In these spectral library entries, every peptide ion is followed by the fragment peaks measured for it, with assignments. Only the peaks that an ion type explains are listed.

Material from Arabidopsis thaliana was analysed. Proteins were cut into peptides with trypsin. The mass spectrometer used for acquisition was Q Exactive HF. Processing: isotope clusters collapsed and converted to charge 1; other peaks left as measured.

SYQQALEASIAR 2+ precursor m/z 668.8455
101.0713 54 immonium Q
136.0756 46 immonium Y
175.1190 39 y1
223.1074 96 a2
251.1026 37 b2
379.1579 23 b3
446.2730 22 y4
517.3097 47 y5
646.3499 82 y6
759.4368 84 y7
830.4753 100 y8
958.5330 87 y9
1068.5795 83 y10-H2O
1086.5864 35 y10
Confidence: 99%

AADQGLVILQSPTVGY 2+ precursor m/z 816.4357
136.0757 24 immonium Y
181.0970 25 int PT-H2O
182.0811 40 y1
199.1077 15 int PT
239.1025 48 y2
242.1498 17 int LQ
244.0921 16 int DQ
268.1290 30 int SPT-H2O
270.1812 16 int GLV
286.1385 17 int SPT
385.2080 17 int SPTV
528.2784 19 a6
536.2711 100 y5
538.2598 15 b6-H2O
556.2715 56 b6
623.3022 62 y6
655.3414 75 b7
768.4259 56 b8
881.5082 22 b9
1009.5729 16 b10
1096.5970 24 b11
Confidence: 99%